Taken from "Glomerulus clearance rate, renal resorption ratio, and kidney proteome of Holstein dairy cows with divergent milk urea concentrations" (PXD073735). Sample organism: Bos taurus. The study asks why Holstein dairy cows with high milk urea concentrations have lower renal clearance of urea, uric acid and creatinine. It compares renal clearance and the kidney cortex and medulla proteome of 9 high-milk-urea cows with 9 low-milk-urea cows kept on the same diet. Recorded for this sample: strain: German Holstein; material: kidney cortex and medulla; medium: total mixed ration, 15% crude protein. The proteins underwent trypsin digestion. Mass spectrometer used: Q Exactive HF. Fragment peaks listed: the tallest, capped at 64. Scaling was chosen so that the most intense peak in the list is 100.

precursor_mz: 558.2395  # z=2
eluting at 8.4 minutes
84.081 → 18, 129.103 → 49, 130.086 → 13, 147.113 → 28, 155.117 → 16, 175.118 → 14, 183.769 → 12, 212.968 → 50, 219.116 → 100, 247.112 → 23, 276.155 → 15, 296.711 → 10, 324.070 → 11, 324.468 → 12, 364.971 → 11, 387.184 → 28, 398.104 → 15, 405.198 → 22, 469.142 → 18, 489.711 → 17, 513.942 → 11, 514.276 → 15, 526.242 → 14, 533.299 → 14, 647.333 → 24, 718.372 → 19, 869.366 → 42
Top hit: M[Oxidation]VC[Trioxidation]ANKEEK (prob. 0.90)
Molecular formula: C42H74N12O19S2
Mass error: +0.9 ppm
Share of listed intensity explained: 69%
Bond coverage: 6 of 8
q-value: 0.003
Protein: Glutathione reductase (GSR, E1BKZ1)
Location: 462-470
Species: Bos taurus
Order not shown by the fragments: M1-V2, N5-K6
Interpreted peaks: immonium K-NH3 = 84.081 | y1-H2O = 129.103 | y1-NH3 = 130.086 | y1 = 147.113 | a2 = 219.116 | b2 = 247.112 | y2 = 276.155 | y3-H2O = 387.184 | b3 = 398.104 | y3 = 405.198 | b4 = 469.142 | parent-CH4SO^2+ = 526.242 | y5 = 647.333 | y6 = 718.372 | y7 = 869.366